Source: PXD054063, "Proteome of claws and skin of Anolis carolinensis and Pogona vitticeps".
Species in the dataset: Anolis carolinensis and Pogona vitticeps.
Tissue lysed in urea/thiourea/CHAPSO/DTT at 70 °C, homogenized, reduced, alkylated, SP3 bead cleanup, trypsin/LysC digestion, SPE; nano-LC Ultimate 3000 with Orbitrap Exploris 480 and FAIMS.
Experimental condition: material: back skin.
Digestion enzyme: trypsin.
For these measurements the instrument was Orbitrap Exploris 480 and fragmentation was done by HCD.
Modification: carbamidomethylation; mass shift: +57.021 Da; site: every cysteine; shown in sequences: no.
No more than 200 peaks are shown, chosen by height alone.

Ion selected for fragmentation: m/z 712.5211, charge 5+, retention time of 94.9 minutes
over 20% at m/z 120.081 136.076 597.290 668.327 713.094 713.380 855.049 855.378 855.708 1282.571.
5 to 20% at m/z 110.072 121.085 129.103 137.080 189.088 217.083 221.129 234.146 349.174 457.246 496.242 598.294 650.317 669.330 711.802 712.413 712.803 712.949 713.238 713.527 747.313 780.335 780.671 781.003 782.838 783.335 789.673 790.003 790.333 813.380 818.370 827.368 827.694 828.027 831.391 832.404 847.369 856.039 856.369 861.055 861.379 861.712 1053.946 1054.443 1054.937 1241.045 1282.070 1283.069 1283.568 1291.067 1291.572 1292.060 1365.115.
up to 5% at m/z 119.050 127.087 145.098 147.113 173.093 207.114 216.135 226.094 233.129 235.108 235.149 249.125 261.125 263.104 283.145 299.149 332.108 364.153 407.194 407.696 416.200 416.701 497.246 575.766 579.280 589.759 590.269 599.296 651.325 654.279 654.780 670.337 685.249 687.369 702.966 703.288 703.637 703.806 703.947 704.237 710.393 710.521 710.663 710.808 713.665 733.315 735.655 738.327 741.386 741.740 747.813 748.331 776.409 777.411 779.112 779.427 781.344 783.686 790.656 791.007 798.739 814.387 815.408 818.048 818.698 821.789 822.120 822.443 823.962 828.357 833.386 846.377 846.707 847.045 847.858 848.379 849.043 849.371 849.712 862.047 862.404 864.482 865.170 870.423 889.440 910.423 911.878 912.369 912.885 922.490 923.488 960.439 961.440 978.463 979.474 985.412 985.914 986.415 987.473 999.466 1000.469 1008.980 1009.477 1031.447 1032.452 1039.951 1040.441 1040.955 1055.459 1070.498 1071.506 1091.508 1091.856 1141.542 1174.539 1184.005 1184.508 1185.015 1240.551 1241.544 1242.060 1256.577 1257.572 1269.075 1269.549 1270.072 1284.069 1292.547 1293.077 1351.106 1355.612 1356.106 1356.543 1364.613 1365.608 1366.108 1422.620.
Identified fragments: y1+ +K 147.113, y2+ +S 234.146, y3+ +D 349.174, y4+ +F 496.242, y5+ +T 597.290, y5++ 299.149, y6+ +A 668.327, y7+ +Y 831.391, y7++ 416.200, y8+ +F 978.463, b2+ +SE 217.083, b3+ +D 332.108, b6+ +SEH 685.249, b9+ +FKA 1031.447, b10++ +F 589.759, b11++ +E 654.279, b13++ +DA 747.313, b14++ +A 782.838, b15++ +E 847.369, b16++ +E 911.878, b17++ +F 985.412, b18++ +H 1053.946, b18+++ 702.966, b20++ +PY 1184.005, b20+++ 789.673, b21++ +I 1240.551, b21+++ 827.368, b22++ +T 1291.067, b22+++ 861.055, b23++ +F 1364.613, y1-H2O+ 129.103, y2-H2O+ 216.135, y5-H2O+ 579.280, y6-H2O+ 650.317, y7-H2O+ 813.380, y7-H2O++ 407.194, y8-H2O+ 960.439, b12-NH3++ 703.288, b22-H2O++ 1282.070, b23-H2O++ 1355.612, a2+ 189.088, internal AT-CO 145.098, internal AT 173.093, internal YA-CO 207.114, internal TF-CO 221.129, internal PY-CO 233.129, internal YA 235.108, internal TF 249.125, internal PY 261.125, internal FD 263.104, internal TFD 364.153, imm(H) 110.072, imm(F) 120.081, imm(Y) 136.076, imm(F) isotope 121.085, imm(Y) isotope 137.080, y2+ isotope 235.149, y7-H2O++ isotope 407.696, y7++ isotope 416.701, y4+ isotope 497.246, y5+ isotope 598.294, y5+ 2nd isotope 599.296, y6-H2O+ isotope 651.325, b11++ isotope 654.780, y6+ isotope 669.330, y6+ 2nd isotope 670.337, b13++ isotope 747.813, b14++ isotope 783.335, b20+++ isotope 790.003, b20+++ 2nd isotope 790.333, y7-H2O+ isotope 814.387, y8-H2O+ isotope 961.440, y8+ isotope 979.474, b17++ isotope 985.914, b17++ 2nd isotope 986.415, b9+ isotope 1032.452, b18++ isotope 1054.443, b18++ 2nd isotope 1054.937, b20++ isotope 1184.508, b20++ 2nd isotope 1185.015, b21++ isotope 1241.045, b21++ 2nd isotope 1241.544, b22-H2O++ isotope 1282.571, b22-H2O++ 2nd isotope 1283.069, b22-H2O++ 3rd isotope 1283.568, b22++ isotope 1291.572, b23-H2O++ isotope 1356.106, b23++ isotope 1365.115, b23++ 2nd isotope 1365.608, b23++ 3rd isotope 1366.108
Putative IDs:
#1 SEDSEHFKAFEDAAEEFHPYITFYATFDSK (firm)
PTMs: none
Theoretical neutral mass: 3557.5576 Da
Share of listed intensity explained: 60%
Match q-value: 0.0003
Measured neutral mass: 3557.569 Da
Order not fixed by the main ion series: S1-E2, S4-H6, F7-A9, D12-A13, P19-Y20